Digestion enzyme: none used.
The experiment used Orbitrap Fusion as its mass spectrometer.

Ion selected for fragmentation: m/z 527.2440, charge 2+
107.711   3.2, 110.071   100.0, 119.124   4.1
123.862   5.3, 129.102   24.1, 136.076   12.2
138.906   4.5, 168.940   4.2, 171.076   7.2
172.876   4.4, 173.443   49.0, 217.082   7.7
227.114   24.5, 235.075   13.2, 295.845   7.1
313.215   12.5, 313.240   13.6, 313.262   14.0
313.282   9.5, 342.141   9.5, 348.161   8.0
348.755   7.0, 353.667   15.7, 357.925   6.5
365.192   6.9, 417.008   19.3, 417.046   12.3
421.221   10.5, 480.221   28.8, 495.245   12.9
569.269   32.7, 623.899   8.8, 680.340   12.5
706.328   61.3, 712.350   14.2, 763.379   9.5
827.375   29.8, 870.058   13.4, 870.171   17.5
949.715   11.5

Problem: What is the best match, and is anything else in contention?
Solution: M[Oxidation]SIHNIDHA
Conf.: very high

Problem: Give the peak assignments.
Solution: 110.071: immonium H, 171.076: b2-CH4SO, 227.114: y2, 235.075: b2, 342.141: y3, 348.161: b3, 353.667: y6(2+), 365.192: int. IHN, 421.221: b4-CH4SO, 480.221: int. HNID, 495.245: parent-CH4SO(2+), 569.269: y5, 706.328: y6, 712.350: b6, 763.379: b7-CH4SO, 827.375: b7

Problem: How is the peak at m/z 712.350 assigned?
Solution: m/z: 712.350 | Ion: b6 | Description: the first 6 residues (MSIHNI), charge 1+

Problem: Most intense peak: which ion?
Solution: It is immonium H at m/z 110.071: the immonium ion of histidine.

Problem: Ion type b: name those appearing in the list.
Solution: b2, b3, b6 and b7.

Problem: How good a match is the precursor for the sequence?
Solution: The theoretical m/z is 527.2427, which gives an error of +2.4 ppm.